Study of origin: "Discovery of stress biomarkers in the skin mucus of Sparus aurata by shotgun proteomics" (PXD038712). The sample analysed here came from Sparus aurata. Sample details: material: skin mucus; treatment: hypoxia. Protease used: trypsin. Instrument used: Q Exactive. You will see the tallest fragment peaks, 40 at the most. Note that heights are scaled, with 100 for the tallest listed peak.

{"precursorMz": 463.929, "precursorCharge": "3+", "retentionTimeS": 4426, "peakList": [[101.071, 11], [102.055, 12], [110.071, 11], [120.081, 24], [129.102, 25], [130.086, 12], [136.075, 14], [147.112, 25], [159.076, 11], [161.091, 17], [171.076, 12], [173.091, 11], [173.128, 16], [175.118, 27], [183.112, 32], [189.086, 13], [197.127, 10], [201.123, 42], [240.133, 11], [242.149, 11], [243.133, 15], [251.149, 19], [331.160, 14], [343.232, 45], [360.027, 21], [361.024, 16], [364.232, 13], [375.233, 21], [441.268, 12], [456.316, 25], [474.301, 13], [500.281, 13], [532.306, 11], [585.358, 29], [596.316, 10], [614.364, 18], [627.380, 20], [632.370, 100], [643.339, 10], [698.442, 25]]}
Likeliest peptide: TSAALNTVGTVISR
Estimated confidence: 90%
Elemental formula: C58H104N18O21; Calculated monoisotopic mass: 1388.7623 Da; Share of listed intensity explained: 29%; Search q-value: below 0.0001; Source protein: Tpd52 like 2b (TPD52L2, A0A671Z1E7); Residues: 140-153; Organism: Sparus aurata; Neutral mass: 1388.765 Da; Stretches of unproven order: T1-S2, L5-V8, G9-T10, I12-S13
Ion assignments:
m/z 175.118: y1
m/z 375.233: y3
m/z 474.301: y4
m/z 632.370: y6
m/z 189.086: b2
m/z 331.160: b4
m/z 614.364: y6-H2O
m/z 171.076: b2-H2O
m/z 161.091: a2